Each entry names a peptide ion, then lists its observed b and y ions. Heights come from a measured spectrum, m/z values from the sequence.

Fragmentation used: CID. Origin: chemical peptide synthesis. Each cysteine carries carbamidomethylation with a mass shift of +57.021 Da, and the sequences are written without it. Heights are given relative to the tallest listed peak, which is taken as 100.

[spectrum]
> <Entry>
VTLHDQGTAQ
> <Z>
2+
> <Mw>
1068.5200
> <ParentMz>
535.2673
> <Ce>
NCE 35
Peak	MZ	height (%)	label
1	201.123	9	b_2
2	218.114	28	y_2
3	319.161	3	y_3
4	376.183	10	y_4
5	426.714	2	b_8++
6	435.209	4	y_8++
7	451.266	8	b_4
8	462.233	7	b_9++
9	485.733	7	y_9++
10	504.241	27	y_5
11	566.293	12	b_5
12	619.268	5	y_6
13	694.352	20	b_6
14	751.373	8	b_7
15	756.327	5	y_7
16	852.421	47	b_8
17	869.411	9	y_8
18	923.458	100	b_9

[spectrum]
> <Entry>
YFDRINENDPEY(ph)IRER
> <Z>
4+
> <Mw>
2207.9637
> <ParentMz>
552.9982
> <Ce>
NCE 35
Peak	MZ	height (%)	label
1	175.119	2	y_1
2	230.635	2	y_3++
3	287.177	1	y_4++
4	311.139	6	b_2
5	348.179	7	b_5++
6	405.201	3	b_6++
7	408.692	3	y_5++
8	424.519	2	y_9+++
9	426.166	1	b_3
10	460.263	4	y_3
11	467.533	3	y_10+++
12	469.722	6	b_7++
13	473.213	4	y_6++
14	505.547	3	y_11+++
15	521.740	69	y_7++
16	526.743	8	b_8++
17	543.242	28	y_12+++
18	573.347	2	y_4
19	579.253	10	y_8++
20	582.267	2	b_4
21	584.257	12	b_9++
22	595.276	4	y_13+++
23	633.618	100	y_14+++
24	636.274	11	y_9++
25	682.641	40	y_15+++
26	695.351	4	b_5
27	697.305	1	b_11++
28	700.796	5	y_10++
29	757.817	6	y_11++
30	809.394	1	b_6
31	814.359	1	y_12++
32	816.376	1	y_5
33	892.410	1	y_13++
34	938.437	2	b_7
35	1167.506	1	b_9

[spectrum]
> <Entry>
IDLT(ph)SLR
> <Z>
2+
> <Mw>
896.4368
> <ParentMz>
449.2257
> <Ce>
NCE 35
Peak	MZ	height (%)	label
1	175.119	8	y_1
2	229.118	56	b_2
3	288.203	10	y_2
4	335.170	19	y_5++
5	342.202	12	b_3
6	375.235	30	y_3
7	392.684	9	y_6++
8	523.216	2	b_4
9	556.249	25	y_4
10	610.248	2	b_5
11	669.333	100	y_5
12	723.332	1	b_6
13	784.360	50	y_6

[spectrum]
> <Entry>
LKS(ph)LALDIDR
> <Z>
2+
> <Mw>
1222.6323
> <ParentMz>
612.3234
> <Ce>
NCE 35
Peak	MZ	height (%)	label
1	175.119	6	y_1
2	242.186	44	b_2
3	290.146	8	y_2
4	297.157	2	b_5++
5	316.174	1	y_5++
6	351.693	5	y_6++
7	403.230	45	y_3
8	408.235	5	y_7++
9	409.185	6	b_3
10	411.212	4	b_7++
11	467.754	4	b_8++
12	491.734	7	y_8++
13	518.257	100	y_4
14	522.269	9	b_4
15	525.268	7	b_9++
16	555.781	29	y_9++
17	593.306	36	b_5
18	631.341	54	y_5
19	702.378	54	y_6
20	706.390	18	b_6
21	815.462	50	y_7
22	821.417	24	b_7
23	934.501	6	b_8
24	982.461	54	y_8
25	1049.528	16	b_9
26	1110.555	1	y_9

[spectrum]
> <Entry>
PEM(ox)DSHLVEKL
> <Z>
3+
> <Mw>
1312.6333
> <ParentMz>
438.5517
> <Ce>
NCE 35
Peak	MZ	height (%)	label
1	132.102	5	y_1
2	227.103	4	b_2
3	260.197	5	y_2
4	301.200	4	y_5++
5	357.132	29	b_6++
6	369.729	4	y_6++
7	374.138	2	b_3
8	389.239	13	y_3
9	413.245	100	y_7++
10	463.208	4	b_8++
11	470.759	4	y_8++
12	488.308	18	y_4
13	489.165	47	b_4
14	527.729	9	b_9++
15	544.276	16	y_9++
16	576.197	4	b_5
17	591.777	16	b_10++
18	601.392	36	y_5
19	608.798	11	y_10++
20	713.256	5	b_6
21	1054.451	4	b_9

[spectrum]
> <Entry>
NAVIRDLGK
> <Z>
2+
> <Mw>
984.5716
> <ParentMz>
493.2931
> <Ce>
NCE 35
Peak	MZ	height (%)	label
1	147.113	5	y_1
2	186.087	14	b_2
3	204.134	14	y_2
4	285.156	25	b_3
5	317.218	79	y_3
6	351.219	1	y_6++
7	391.730	2	b_7++
8	398.240	3	b_4
9	400.753	34	y_7++
10	420.240	2	b_8++
11	432.245	5	y_4
12	436.272	16	y_8++
13	554.341	5	b_5
14	588.346	16	y_5
15	669.368	100	b_6
16	701.430	60	y_6
17	782.452	19	b_7
18	800.499	30	y_7
19	839.473	17	b_8
20	871.536	2	y_8